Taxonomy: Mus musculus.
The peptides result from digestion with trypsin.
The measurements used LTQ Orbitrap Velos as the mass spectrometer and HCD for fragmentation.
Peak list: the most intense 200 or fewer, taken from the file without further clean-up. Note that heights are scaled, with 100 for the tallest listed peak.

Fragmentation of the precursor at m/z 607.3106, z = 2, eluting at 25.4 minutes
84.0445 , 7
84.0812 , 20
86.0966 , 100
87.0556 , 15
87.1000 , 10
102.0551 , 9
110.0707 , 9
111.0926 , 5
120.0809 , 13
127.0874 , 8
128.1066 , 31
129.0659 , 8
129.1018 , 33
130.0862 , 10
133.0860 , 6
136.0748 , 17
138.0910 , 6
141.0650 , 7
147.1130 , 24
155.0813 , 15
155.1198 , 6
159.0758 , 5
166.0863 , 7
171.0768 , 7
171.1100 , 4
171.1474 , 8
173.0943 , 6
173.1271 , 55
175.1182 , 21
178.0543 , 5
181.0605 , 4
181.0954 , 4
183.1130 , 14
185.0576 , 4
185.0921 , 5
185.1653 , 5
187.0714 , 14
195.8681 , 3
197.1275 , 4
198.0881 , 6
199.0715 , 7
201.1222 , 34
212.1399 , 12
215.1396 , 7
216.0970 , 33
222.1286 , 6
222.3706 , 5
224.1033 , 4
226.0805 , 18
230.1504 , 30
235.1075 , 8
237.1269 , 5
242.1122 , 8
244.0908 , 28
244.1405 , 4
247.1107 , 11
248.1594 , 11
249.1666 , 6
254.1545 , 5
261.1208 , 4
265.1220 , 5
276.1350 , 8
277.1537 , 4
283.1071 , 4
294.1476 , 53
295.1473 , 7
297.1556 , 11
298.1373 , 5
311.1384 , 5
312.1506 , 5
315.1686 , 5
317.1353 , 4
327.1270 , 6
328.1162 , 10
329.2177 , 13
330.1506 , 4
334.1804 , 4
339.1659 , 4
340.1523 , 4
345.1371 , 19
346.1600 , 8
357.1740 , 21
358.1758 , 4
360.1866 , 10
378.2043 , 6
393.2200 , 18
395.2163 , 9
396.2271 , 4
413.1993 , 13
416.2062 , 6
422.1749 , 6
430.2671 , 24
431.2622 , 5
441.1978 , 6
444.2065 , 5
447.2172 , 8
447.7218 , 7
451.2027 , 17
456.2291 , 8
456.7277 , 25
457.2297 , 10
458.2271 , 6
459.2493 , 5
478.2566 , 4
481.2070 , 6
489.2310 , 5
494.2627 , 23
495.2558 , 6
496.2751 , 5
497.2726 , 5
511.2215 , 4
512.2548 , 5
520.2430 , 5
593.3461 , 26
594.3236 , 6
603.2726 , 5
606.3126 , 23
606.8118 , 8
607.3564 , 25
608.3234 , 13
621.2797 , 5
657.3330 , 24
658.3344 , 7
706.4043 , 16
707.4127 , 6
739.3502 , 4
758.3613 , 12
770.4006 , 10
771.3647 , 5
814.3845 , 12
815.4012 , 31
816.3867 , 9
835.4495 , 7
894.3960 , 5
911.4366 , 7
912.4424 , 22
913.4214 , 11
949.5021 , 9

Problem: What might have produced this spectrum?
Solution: VTNELYTVM[+15.9949]K (prob. 0.99)

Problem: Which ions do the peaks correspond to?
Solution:
84.0445 immonium E-H2O
84.0812 immonium K-NH3
86.0966 immonium L/I
87.0556 immonium N
87.1000 immonium L/I M+1
102.0551 immonium E
129.1018 y1-H2O
130.0862 y1-NH3
136.0748 immonium Y
147.1130 y1
173.1271 a2
183.1130 b2-H2O
201.1222 b2
230.1504 y2-CH4SO
276.1350 y2-H2O
294.1476 y2
297.1556 b3-H2O
298.1373 b3-NH3
315.1686 b3
327.1270 internal TNE-H2O
329.2177 y3-CH4SO
339.1659 internal NEL-H2O
345.1371 internal TNE
357.1740 internal NEL
358.1758 internal NEL M+1
378.2043 internal LYT
393.2200 y3
430.2671 y4-CH4SO
444.2065 b4
458.2271 internal TNEL
494.2627 y4
511.2215 internal YTVM[+15.9949]
520.2430 internal NELY
657.3330 y5
658.3344 y5 M+1
770.4006 y6
835.4495 y7-CH4SO
949.5021 y8-CH4SO

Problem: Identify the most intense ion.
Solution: The peak at m/z 86.0966 comes from immonium L/I, that is, the immonium ion of leucine or isoleucine.

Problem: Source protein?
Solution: SLIT-ROBO Rho GTPase-activating protein 3 (Srgap3, Q812A2), residues 156 to 165.

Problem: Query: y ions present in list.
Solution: y1, y2, y3, y4, y5 and y6.

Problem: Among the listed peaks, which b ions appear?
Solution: b2, b3 and b4.